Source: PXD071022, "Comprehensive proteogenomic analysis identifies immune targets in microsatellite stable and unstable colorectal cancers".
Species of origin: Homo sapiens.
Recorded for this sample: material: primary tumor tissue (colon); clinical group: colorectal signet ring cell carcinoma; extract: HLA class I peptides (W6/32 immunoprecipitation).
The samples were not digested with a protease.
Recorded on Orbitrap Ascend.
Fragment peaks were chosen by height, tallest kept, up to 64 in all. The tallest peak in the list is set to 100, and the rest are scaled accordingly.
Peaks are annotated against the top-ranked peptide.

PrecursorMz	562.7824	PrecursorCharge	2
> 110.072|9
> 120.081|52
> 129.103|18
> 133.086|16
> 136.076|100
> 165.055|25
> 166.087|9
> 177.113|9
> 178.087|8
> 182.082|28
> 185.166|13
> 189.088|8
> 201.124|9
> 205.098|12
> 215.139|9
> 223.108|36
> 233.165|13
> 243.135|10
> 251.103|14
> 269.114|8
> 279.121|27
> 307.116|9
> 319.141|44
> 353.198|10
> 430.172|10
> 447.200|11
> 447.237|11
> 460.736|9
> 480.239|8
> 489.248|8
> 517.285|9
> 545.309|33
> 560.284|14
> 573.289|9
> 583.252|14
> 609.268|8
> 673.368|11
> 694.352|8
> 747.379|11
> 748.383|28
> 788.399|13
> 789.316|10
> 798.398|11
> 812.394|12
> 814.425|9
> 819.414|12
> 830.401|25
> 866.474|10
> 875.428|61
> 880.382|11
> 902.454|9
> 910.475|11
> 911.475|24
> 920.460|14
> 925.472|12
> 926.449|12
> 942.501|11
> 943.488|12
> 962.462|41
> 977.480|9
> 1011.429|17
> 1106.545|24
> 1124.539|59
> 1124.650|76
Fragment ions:
y1	182.082
y2	319.141
y3	447.237
y6	819.414
y7	920.460
y7^2	460.736
y8	977.480
y8^2	489.248
b2	205.098
b8	943.488
y7-H2O	902.454
y8-H2O^2	480.239
b7-H2O	788.399
b8-H2O	925.472
b8-NH3	926.449
immonium H	110.072
immonium F	120.081
immonium Y	136.076
Putative peptide: FGTSWVKHY
ID confidence: 99%
Competing matches: -
Formula: C55H73N13O13
Monoisotopic mass: 1123.5451 Da
Error: +4.6 ppm
Share of listed intensity explained: 31%
Organism: Homo sapiens
Likely co-fragmented peptide: YSSDLIQHY, 2+, precursor 563.27. Ions: b2 251.103, y3 447.200, y4 560.284, y5 673.368, y7 875.428, y8 962.462